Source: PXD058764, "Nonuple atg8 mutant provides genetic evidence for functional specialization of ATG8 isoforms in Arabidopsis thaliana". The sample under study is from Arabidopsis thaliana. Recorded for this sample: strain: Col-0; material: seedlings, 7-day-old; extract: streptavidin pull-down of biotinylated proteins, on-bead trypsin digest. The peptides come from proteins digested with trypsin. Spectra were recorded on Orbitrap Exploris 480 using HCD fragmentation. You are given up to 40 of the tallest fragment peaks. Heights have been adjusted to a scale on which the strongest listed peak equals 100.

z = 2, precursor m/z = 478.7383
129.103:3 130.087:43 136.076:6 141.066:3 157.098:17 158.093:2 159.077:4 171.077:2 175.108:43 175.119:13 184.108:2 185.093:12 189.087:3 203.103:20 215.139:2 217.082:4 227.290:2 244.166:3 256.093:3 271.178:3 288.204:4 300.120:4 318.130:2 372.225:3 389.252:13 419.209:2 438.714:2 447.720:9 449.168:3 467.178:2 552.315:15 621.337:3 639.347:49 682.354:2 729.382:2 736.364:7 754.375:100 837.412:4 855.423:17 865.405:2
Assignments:
- 175.119: y1
- 288.204: y2
- 389.252: y3
- 552.315: y4
- 639.347: y5
- 754.375: y6
- 855.423: y7
- 203.103: b2
- 318.130: b3
- 158.093: y1-17
- 271.178: y2-17
- 372.225: y3-17
- 621.337: y5-18
- 736.364: y6-18
- 837.412: y7-18
- 419.209: y7-18^2+
- 185.093: b2-18
- 300.120: b3-18
- 175.108: a2
- 189.087: int TD-28
- 215.139: int TL
- 217.082: int TD
- 467.178: int TDSY
- 136.076: Imm-Y
Ranking:
#1 TTDSYTLR (confidence 0.99)
PTMs: none | Elemental formula: C40H65N11O16 | Calculated mass: 955.4611 Da | Precursor error: +1.0 ppm | From protein: Small ribosomal subunit protein eS1z (RPS3AA, Q9CAV0) | Position in protein: 129-136 | Species: Arabidopsis thaliana | Measured neutral mass: 955.462 Da